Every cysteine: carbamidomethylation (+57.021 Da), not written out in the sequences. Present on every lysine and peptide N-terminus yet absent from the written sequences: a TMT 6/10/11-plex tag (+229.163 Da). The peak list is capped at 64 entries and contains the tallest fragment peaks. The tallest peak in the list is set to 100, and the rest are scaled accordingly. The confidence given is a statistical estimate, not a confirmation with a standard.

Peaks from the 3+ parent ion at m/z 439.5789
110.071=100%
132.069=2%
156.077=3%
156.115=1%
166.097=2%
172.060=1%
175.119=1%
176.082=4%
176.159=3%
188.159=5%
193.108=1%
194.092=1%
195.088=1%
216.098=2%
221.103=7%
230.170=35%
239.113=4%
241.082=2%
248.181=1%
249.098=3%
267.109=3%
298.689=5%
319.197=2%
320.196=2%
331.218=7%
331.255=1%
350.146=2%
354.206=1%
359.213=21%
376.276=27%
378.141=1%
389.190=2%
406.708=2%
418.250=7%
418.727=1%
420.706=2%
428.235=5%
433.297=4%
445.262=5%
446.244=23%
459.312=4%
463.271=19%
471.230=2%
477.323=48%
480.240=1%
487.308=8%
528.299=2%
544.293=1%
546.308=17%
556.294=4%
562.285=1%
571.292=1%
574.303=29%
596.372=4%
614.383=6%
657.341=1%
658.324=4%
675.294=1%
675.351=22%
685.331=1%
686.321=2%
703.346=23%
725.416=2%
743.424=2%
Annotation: y1 +K (376.276), y2 +T (477.323), y3 +H (614.383), y4 +E (743.424), b1 +E (359.213), b2 +S (446.244), b3 +Q (574.303), b4 +E (703.346), b5(2+) +H (420.706), b6(2+) +T (471.230), y2-H2O (459.312), y3-H2O (596.372), y3-H2O(2+) (298.689), y4-H2O (725.416), b2-H2O (428.235), b3-H2O (556.294), b4-H2O (685.331), b4-NH3 (686.321), a1 (331.218), a2 (418.250), a3 (546.308), a4 (675.351), int. SQ (216.098), int. HT-H2O (221.103), int. HT (239.113), int. EH-H2O (249.098), int. EH (267.109), immonium H (110.071), intact tag (230.170)
Hits:
1. ESQEHTK (confidence 0.99)
PTMs: only the fixed ones
Monoisotopic mass: 1315.7138 Da
Intensity explained: 82%
Bonds covered: 6 of 6
Source protein: Phosphorylated adapter RNA export protein (PHAX, Q9H814)
Taxon: Homo sapiens
Precursor neutral mass: 1315.715 Da
Residues whose order the peaks leave open: none

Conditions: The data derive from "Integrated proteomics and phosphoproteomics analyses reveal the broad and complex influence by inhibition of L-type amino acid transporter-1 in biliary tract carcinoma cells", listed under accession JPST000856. Species sampled: Homo sapiens. The sample: strain: KKU-100; material: biliary tract cancer cells; extract: whole proteome. The peptides come from proteins digested with trypsin. The data come from Q Exactive.